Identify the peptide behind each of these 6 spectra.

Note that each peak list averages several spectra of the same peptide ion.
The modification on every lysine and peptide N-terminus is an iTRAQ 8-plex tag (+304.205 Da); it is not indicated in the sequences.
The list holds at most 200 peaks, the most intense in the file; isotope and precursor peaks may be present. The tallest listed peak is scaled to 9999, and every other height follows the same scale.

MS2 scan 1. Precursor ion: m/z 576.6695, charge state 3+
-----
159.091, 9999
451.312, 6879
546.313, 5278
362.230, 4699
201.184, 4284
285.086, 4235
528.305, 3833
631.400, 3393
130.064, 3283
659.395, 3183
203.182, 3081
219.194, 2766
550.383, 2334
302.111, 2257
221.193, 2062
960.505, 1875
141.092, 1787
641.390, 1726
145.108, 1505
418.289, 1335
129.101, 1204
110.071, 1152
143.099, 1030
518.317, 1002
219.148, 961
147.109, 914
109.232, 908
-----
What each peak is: {"451.312": "y1 +K", "550.383": "y2 +V", "362.230": "b1 +G", "546.313": "b3 +PS", "659.395": "b4 +I", "960.505": "b6 +WD", "528.305": "b3-H2O", "641.390": "b4-H2O", "518.317": "a3", "631.400": "a4", "302.111": "WD internal", "159.091": "Imm-W"}
Possible identities: {"GPSIWDAFVK": "99%"}
Elemental formula: C68[13C]14H126N18[15N]2O20

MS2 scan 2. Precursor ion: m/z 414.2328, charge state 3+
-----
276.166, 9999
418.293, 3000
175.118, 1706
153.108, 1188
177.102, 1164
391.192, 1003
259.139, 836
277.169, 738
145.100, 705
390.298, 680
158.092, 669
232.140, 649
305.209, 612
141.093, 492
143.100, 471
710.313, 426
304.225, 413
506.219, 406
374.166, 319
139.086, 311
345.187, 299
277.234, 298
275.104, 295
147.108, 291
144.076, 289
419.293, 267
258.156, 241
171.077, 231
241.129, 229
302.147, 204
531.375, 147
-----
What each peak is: {"175.118": "y1 +R", "276.166": "y2 +T", "391.192": "y3 +N[Deamidated]", "506.219": "y4 +D", "710.313": "y6 +GF", "418.293": "b1 +I", "531.375": "b2 +I", "158.092": "y1-NH3", "258.156": "y2-H2O", "259.139": "y2-NH3", "374.166": "y3-NH3", "390.298": "a1", "305.209": "intact tag", "277.169": "y2 isotope", "419.293": "b1 isotope"}
Possible identities: {"IIGFDN[Deamidated]TR": "99%"}
Elemental formula: C48[13C]7H89N14[15N]O17

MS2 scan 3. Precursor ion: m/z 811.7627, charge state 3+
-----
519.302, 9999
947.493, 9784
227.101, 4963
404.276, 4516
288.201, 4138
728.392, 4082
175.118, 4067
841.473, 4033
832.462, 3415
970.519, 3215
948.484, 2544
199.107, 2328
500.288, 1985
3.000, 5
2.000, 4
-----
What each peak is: {"175.118": "y1 +R", "288.201": "y2 +L", "404.276": "b1 +V", "519.302": "b2 +D", "832.462": "b5 +VVD", "947.493": "b6 +D", "728.392": "y6-CH4SO", "841.473": "y7-CH4SO", "970.519": "y8-CH4SO", "199.107": "PE-CO internal", "227.101": "PE internal", "948.484": "b6 isotope"}
Possible identities: {"VDVVDDPELLELVEM[Oxidation]ELR": "90%"}
Elemental formula: C99[13C]7H177N24[15N]O37S

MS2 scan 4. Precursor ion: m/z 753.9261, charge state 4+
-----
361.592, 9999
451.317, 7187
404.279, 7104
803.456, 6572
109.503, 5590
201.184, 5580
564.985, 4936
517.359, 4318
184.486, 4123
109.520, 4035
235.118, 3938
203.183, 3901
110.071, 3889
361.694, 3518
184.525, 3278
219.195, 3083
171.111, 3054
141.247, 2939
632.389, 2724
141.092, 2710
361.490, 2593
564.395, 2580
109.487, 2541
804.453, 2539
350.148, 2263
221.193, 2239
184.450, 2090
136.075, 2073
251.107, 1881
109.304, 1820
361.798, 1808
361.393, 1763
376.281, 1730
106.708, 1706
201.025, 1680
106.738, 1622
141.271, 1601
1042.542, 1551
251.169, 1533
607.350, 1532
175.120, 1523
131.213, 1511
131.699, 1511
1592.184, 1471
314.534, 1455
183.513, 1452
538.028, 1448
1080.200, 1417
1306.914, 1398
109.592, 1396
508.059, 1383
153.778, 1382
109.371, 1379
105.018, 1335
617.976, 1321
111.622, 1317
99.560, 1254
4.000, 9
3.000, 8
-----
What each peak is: {"451.317": "y1 +K", "564.395": "y2 +L", "404.279": "b1 +V", "517.359": "b2 +L", "632.389": "b3 +D", "803.456": "b5 +NG", "376.281": "a1", "350.148": "DPH internal", "110.071": "Imm-H", "804.453": "b5 isotope"}
Possible identities: {"VLDNGLLVDPHDQQSISEALLK": "90%"}
Elemental formula: C119[13C]14H222N34[15N]2O42

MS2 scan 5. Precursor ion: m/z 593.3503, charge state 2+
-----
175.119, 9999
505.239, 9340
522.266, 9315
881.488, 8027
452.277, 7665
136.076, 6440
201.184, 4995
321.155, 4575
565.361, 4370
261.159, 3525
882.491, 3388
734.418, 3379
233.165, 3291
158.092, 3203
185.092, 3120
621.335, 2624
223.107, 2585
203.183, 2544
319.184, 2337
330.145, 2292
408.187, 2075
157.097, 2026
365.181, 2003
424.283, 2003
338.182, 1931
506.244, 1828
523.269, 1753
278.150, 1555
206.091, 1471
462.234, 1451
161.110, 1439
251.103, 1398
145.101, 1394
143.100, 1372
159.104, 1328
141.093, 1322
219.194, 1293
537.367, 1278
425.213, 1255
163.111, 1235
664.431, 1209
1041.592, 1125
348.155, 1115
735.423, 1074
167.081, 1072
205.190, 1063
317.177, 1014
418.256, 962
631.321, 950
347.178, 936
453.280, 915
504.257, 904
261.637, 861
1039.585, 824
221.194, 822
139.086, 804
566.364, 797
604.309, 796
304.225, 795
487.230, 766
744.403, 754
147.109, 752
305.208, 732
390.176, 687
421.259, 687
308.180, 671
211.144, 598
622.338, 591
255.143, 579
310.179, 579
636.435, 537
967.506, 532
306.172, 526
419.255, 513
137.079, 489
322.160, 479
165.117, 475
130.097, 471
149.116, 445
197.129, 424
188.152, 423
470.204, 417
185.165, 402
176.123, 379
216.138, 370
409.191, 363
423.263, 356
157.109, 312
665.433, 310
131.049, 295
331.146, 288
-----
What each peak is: {"175.119": "y1 +R", "338.182": "y2 +Y", "425.213": "y3 +S", "522.266": "y4 +P", "261.637": "y4 2+", "621.335": "y5 +V", "734.418": "y6 +L", "452.277": "b1 +F", "565.361": "b2 +L", "664.431": "b3 +V", "157.109": "y1-H2O", "158.092": "y1-NH3", "321.155": "y2-NH3", "408.187": "y3-NH3", "504.257": "y4-H2O", "505.239": "y4-NH3", "604.309": "y5-NH3", "424.283": "a1", "537.367": "a2", "636.435": "a3", "157.097": "PS-CO internal", "167.081": "PS-H2O internal", "185.092": "PS internal", "197.129": "VP internal", "223.107": "SY-CO internal", "251.103": "SY internal", "330.145": "PSY-H2O internal", "348.155": "PSY internal", "136.076": "Imm-Y", "305.208": "intact tag", "137.079": "Imm-Y isotope", "176.123": "y1 isotope", "322.160": "y2-NH3 isotope", "331.146": "PSY-H2O internal isotope", "409.191": "y3-NH3 isotope", "453.280": "b1 isotope", "506.244": "y4-NH3 isotope", "523.269": "y4 isotope", "566.364": "b2 isotope", "622.338": "y5 isotope", "665.433": "b3 isotope", "735.423": "y6 isotope"}
Possible identities: {"FLVPSYR": "99%"}
Elemental formula: C50[13C]7H88N13[15N]O13

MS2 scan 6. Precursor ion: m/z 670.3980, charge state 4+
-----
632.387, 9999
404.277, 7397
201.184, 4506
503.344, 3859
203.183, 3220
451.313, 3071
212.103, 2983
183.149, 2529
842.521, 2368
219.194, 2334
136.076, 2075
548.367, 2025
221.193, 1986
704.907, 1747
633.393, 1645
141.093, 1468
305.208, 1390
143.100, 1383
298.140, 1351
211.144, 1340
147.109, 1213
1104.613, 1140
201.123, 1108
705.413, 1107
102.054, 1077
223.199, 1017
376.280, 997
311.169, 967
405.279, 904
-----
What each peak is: {"451.313": "y1 +K", "548.367": "y2 +P", "704.907": "y10 2+", "404.277": "b1 +V", "503.344": "b2 +V", "632.387": "b3 +E", "842.521": "b5 +PL", "376.280": "a1", "183.149": "PL-CO internal", "201.123": "LS internal", "211.144": "PL internal", "212.103": "PN internal", "298.140": "PAE internal", "311.169": "PNV internal", "102.054": "Imm-E", "305.208": "intact tag", "405.279": "b1 isotope", "633.393": "b3 isotope", "705.413": "y10 2+ isotope"}
Possible identities: {"VVEPLLSDLPNVPRPAEPK": "90%"}
Elemental formula: C108[13C]14H204N30[15N]2O34

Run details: Organism(s): Arabidopsis thaliana. Fragmentation by HCD.